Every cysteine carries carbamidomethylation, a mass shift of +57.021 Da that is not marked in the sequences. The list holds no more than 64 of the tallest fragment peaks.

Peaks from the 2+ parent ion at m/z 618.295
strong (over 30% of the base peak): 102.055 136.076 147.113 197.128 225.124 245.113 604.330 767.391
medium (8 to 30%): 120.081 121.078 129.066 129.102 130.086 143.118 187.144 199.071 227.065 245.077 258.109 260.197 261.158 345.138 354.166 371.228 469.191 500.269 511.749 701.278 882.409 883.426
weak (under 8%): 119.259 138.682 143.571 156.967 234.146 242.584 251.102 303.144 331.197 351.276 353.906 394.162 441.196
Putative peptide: [-17.0265]-QIEDYSQEIK, high, 99%
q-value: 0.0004
From protein: ATP synthase subunit alpha, chloroplastic (atpA, Q6YXK3)
Location: 16-25
Order taken from the database: Q1-I2, S6-E8
Interpreted peaks: 102.055 [immonium E]; 129.102 [y1-H2O]; 130.086 [y1-NH3]; 136.076 [immonium Y]; 147.113 [y1]; 197.128 [a2]; 225.124 [b2]; 227.065 [internal-ED-H2O]; 245.077 [internal-ED]; 251.102 [internal-YS]; 258.109 [internal-QE]; 260.197 [y2]; 345.138 [internal-SQE]; 354.166 [b3]; 371.228 [y3-H2O]; 441.196 [a4]; 469.191 [b4]; 500.269 [y4-NH3]; 604.330 [y5]; 701.278 [b6-H2O]; 767.391 [y6]; 882.409 [y7]

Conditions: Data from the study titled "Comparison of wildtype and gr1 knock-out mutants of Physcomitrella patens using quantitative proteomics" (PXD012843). The analysed material came from Physcomitrium patens. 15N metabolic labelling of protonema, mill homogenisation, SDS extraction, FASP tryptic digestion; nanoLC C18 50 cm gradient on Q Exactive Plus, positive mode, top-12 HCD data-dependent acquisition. Recorded for this sample: material: protonema; treatment: high light; time: 1 h; mixed genotypes: wild type background (plastid roGFP2 sensor line) and gr1 knockout. Digestion was done with trypsin. These are HCD spectra.